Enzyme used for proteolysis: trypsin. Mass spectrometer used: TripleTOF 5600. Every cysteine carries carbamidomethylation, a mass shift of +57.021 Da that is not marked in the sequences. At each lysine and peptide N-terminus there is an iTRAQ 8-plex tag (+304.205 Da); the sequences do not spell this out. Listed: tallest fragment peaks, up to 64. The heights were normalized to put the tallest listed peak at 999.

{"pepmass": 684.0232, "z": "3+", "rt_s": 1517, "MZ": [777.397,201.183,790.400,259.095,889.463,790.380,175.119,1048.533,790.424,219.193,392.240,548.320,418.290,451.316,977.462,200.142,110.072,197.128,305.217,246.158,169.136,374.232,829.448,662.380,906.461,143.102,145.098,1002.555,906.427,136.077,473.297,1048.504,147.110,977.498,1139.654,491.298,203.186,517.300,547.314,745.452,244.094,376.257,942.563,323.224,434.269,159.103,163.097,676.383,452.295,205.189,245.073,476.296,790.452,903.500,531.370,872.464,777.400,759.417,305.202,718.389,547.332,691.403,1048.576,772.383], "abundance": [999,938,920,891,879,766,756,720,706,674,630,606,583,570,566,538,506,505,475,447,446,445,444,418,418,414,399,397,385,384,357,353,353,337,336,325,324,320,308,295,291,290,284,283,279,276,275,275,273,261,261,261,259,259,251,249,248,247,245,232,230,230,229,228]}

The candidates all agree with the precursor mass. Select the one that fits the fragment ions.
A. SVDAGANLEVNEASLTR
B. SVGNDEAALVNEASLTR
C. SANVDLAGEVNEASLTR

B, peptide SVGNDEAALVNEASLTR.

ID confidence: 0.99
Labelled peaks: 175.119: y1 | 392.240: b1 | 473.297: b2-H2O | 547.314: y5 | 662.380: b4 | 772.383: y7-H2O | 777.400: b5 | 790.400: y7 | 872.464: y8-NH3 | 889.463: y8 | 906.461: b6 | 977.498: b7 | 1002.555: y9 | 1048.533: b8